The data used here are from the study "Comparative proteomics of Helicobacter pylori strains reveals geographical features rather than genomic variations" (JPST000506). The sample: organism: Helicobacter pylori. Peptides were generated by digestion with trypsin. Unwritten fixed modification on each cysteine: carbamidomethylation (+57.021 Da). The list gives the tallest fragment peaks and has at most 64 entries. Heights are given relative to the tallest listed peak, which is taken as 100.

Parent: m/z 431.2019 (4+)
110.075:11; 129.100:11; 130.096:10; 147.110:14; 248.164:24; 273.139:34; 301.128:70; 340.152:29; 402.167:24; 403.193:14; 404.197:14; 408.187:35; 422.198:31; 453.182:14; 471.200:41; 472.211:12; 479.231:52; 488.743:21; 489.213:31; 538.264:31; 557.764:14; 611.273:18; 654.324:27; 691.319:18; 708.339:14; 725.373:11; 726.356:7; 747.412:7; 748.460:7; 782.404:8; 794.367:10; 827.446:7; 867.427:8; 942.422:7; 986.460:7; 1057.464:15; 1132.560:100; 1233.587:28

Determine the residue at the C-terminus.
K, that is, lysine.

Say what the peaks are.
248.16 [y2 +TK] | 408.19 [y3 +C] | 479.23 [y4 +A] | 691.32 [y6 +PD] | 538.26 [y9++ +VRE] | 1132.56 [y10 +G] | 1233.59 [y11 +T] | 301.13 [b2 +HY] | 489.21 [b4 +TS] | 402.17 [y7-NH3++] | 557.76 [y10-H2O++] | 471.20 [b4-H2O] | 273.14 [a2]

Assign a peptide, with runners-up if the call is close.
1. HYTSTGVREPDACTK - almost certain, 99%

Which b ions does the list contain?
b2 and b4.

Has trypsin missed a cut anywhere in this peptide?
1, located after R8.

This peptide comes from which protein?
Alginate lyase (B0X64_03130, A0A2A6YM26, Helicobacter pylori), residues 62 to 76; it is shared, with other genes numbering 6.

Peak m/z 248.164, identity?
The signal at m/z 248.164 corresponds to y2, namely the last 2 residues (TK), charge 1+.